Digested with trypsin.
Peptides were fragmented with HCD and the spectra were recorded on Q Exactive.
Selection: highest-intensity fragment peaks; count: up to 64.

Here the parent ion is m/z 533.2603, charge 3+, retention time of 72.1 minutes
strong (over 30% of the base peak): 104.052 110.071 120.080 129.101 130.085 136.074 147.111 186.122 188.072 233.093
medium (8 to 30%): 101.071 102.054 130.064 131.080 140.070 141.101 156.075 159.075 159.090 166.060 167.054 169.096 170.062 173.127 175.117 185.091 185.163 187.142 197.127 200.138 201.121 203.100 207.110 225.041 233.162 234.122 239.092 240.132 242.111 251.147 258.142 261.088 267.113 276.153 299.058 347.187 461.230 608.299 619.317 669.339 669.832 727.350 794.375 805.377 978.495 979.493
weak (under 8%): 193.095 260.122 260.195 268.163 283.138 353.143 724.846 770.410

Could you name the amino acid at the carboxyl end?
Residue: lysine (K).

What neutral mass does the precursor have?
Applying (m/z − 1.00728) × 3 yields 1596.759 Da.

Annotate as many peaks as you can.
{"y1+ +K": 147.111, "y2+ +E": 276.153, "y3+ +A": 347.187, "y4+ +N": 461.230, "y5+ +F": 608.299, "y6+ +W": 794.375, "y7+ +K(cam)": 979.493, "y11++": 669.339, "b2+ +ME": 261.088, "y1-H2O+": 129.101, "y1-NH3+": 130.085, "y2-H2O+": 258.142, "a2+": 233.093, "internal-TGT-H2O": 242.111, "internal-TGT": 260.122, "immonium E": 102.054, "immonium M": 104.052, "immonium F": 120.080, "immonium W": 159.090}

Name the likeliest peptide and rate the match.
1) METGTVK(cam)WFNAEK [0.90]

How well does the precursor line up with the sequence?
Theoretical m/z 533.2608; mass error -1.0 ppm.